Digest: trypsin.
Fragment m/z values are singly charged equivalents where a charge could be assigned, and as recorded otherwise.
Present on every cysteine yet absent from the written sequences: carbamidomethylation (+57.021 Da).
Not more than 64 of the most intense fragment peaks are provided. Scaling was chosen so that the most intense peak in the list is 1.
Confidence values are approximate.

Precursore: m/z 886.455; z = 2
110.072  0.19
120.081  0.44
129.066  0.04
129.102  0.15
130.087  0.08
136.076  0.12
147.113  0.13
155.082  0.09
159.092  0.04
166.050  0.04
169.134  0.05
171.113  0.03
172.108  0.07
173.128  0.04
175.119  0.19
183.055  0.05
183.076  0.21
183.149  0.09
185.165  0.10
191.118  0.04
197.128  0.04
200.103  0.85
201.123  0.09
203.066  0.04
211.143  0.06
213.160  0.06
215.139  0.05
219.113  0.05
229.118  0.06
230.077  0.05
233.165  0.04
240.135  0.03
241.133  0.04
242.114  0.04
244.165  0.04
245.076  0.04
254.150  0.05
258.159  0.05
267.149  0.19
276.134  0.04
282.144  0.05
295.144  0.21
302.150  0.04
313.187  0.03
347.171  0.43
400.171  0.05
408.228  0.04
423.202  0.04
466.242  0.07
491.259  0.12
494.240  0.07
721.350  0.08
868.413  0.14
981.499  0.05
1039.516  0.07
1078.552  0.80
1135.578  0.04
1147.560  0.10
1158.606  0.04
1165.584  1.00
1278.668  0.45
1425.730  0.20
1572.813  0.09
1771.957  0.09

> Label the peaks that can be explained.
1165.584 y11+
200.103 b2+
1078.552 y10+
1278.668 y12+
120.081 immonium F
347.171 b3+
295.144 int. FF
183.076 b2-NH3+
1425.730 y13+
267.149 int. FF-CO
175.119 y1+
868.413 y8+
491.259 y5+
1572.813 y14+
201.123 int. IS
183.149 int. PL-CO
721.350 y7+
466.242 a4+
494.240 b4+
172.108 a2+
211.143 int. PL
981.499 y9+
173.128 int. IS-CO
423.202 int. QFF
276.134 int. QF
408.228 int. FFI
1135.578 b10-NH3+

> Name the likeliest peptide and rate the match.
AQFFISPLFTESATGR (99%)

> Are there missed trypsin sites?
No site was missed.